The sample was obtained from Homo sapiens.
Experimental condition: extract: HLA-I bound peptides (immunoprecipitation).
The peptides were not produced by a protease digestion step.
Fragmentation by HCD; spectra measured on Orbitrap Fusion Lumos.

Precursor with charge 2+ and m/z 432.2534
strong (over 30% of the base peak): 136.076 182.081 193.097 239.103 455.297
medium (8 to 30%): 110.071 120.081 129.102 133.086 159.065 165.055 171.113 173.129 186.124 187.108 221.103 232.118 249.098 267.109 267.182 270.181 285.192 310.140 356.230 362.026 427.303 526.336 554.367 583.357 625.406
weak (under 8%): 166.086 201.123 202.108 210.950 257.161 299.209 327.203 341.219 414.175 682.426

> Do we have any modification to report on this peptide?
No.

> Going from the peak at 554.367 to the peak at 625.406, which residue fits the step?
gap=71.039; residue=alanine (A); residue mass=71.037

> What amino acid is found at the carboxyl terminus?
Y (tyrosine).

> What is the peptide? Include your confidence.
  GKVAVVAGY (very strong, 99%)

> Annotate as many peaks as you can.
- 136.076: imm Y
- 171.113: internal-VA
- 182.081: y(1)
- 186.124: b(2)
- 239.103: y(2)
- 267.182: b(3)-H2O
- 270.181: internal-VAV
- 285.192: b(3)
- 299.209: internal-KVA
- 310.140: y(3)
- 327.203: internal-VVAG
- 341.219: internal-AVVA
- 356.230: b(4)
- 427.303: a(5)
- 455.297: b(5)
- 554.367: b(6)
- 625.406: b(7)
- 682.426: b(8)